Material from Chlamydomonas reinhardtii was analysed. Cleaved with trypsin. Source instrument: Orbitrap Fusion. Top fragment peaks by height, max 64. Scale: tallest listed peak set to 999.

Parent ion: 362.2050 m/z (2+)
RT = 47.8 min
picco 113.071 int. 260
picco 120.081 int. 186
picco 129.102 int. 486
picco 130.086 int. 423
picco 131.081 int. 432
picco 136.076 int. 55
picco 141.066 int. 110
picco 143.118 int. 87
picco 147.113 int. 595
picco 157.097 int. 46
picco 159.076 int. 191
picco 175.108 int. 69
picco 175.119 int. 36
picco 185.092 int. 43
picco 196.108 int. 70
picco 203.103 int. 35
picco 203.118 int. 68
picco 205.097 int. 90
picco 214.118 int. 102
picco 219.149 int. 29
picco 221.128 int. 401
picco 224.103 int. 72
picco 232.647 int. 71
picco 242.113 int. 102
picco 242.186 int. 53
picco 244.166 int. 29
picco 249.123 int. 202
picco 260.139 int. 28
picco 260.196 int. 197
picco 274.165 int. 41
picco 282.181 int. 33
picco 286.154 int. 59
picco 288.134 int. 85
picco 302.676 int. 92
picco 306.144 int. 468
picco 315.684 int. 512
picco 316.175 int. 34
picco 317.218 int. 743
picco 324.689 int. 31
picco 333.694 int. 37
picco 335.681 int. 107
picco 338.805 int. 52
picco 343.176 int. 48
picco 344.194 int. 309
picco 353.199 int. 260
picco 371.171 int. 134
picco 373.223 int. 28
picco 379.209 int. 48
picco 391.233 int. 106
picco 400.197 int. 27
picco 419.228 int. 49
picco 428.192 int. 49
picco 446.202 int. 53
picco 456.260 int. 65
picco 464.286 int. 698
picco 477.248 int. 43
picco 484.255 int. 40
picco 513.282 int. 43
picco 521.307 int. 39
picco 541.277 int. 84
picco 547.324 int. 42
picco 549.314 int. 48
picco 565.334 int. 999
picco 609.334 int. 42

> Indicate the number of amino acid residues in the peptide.
7 residues long.

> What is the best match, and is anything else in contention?
1. GTTFGLK | 99%

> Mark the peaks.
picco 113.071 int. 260 none
picco 120.081 int. 186 Imm-F
picco 129.102 int. 486 y1-H2O
picco 130.086 int. 423 y1-NH3
picco 131.081 int. 432 a2
picco 136.076 int. 55 none
picco 141.066 int. 110 b2-H2O
picco 143.118 int. 87 none
picco 147.113 int. 595 y1
picco 157.097 int. 46 none
picco 159.076 int. 191 b2
picco 175.108 int. 69 int(TT-CO)
picco 175.119 int. 36 none
picco 185.092 int. 43 int(TT-H2O)
picco 196.108 int. 70 none
picco 203.103 int. 35 int(TT)
picco 203.118 int. 68 none
picco 205.097 int. 90 int(FG)
picco 214.118 int. 102 none
picco 219.149 int. 29 none
picco 221.128 int. 401 int(TF-CO)
picco 224.103 int. 72 none
picco 232.647 int. 71 y4(2+)
picco 242.113 int. 102 b3-H2O
picco 242.186 int. 53 y2-H2O
picco 244.166 int. 29 none
picco 249.123 int. 202 int(TF)
picco 260.139 int. 28 none
picco 260.196 int. 197 y2
picco 274.165 int. 41 y5-H2O(2+)
picco 282.181 int. 33 none
picco 286.154 int. 59 none
picco 288.134 int. 85 int(TFG-H2O)
picco 302.676 int. 92 none
picco 306.144 int. 468 int(TFG)
picco 315.684 int. 512 none
picco 316.175 int. 34 none
picco 317.218 int. 743 y3
picco 324.689 int. 31 y6-H2O(2+)
picco 333.694 int. 37 y6(2+)
picco 335.681 int. 107 none
picco 338.805 int. 52 none
picco 343.176 int. 48 none
picco 344.194 int. 309 none
picco 353.199 int. 260 parent-H2O(2+)
picco 371.171 int. 134 none
picco 373.223 int. 28 none
picco 379.209 int. 48 none
picco 391.233 int. 106 none
picco 400.197 int. 27 none
picco 419.228 int. 49 int(TFGL)
picco 428.192 int. 49 none
picco 446.202 int. 53 b5-H2O
picco 456.260 int. 65 none
picco 464.286 int. 698 y4
picco 477.248 int. 43 none
picco 484.255 int. 40 none
picco 513.282 int. 43 none
picco 521.307 int. 39 none
picco 541.277 int. 84 none
picco 547.324 int. 42 y5-H2O
picco 549.314 int. 48 none
picco 565.334 int. 999 y5
picco 609.334 int. 42 none